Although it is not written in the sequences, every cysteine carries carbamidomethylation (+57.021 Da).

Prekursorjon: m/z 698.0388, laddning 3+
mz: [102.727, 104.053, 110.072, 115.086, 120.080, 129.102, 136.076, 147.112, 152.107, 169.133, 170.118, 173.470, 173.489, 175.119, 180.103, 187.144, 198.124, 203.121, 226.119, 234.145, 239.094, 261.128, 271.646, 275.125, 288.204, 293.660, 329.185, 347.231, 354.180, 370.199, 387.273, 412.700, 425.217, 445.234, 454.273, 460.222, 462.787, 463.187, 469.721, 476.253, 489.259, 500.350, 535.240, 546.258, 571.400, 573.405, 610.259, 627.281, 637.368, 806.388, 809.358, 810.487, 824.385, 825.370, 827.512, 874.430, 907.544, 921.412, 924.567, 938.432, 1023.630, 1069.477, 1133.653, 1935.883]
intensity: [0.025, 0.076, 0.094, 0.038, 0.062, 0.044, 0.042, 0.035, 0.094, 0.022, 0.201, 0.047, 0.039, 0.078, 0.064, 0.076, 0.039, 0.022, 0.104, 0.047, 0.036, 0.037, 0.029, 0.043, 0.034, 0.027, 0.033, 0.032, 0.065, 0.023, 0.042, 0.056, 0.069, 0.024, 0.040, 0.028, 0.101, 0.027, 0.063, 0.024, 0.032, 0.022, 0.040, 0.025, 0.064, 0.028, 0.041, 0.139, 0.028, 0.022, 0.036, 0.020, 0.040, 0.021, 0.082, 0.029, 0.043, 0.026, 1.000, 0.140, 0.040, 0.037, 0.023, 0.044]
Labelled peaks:
- 104.05: Imm-M
- 120.08: Imm-F
- 175.12: y1
- 198.12: internal PQ-CO
- 226.12: internal PQ
- 261.13: b2
- 288.20: y2
- 329.19: internal K(+86.04)N
- 354.18: internal PQQ
- 387.27: y3
- 412.70: b6++
- 425.22: internal PQQA
- 454.27: y8-NH3++
- 460.22: internal K(+86.04)NM
- 462.79: y8++
- 463.19: b4
- 469.72: b7++
- 476.25: internal FK(+86.04)N
- 535.24: b8++
- 546.26: b5-CH4SO
- 571.40: y5
- 610.26: b5
- 637.37: internal PQQALV
- 810.49: y7-NH3
- 824.39: b6
- 827.51: y7
- 874.43: b7-CH4SO
- 907.54: y8-NH3
- 921.41: b7-NH3
- 924.57: y8
- 938.43: b7
- 1023.63: y9
- 1069.48: b8
Peptide candidates:
* IM(+15.99)DSFK(+86.04)NMVPQQALVIR (very likely)
Monoisotopic mass: 2091.0857 Da
Precursor error: +4.3 ppm
Bond coverage: 12 of 16
Source protein: Sodium/potassium-transporting ATPase subunit alpha-2 (Atp1a2, Q6PIE5)
Position in protein: 155-171

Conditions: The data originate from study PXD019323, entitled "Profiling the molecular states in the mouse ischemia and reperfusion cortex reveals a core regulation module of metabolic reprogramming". Sample species: Mus musculus. Cleaved with trypsin. Peptides were fragmented with HCD and the spectra were recorded on Q Exactive Plus.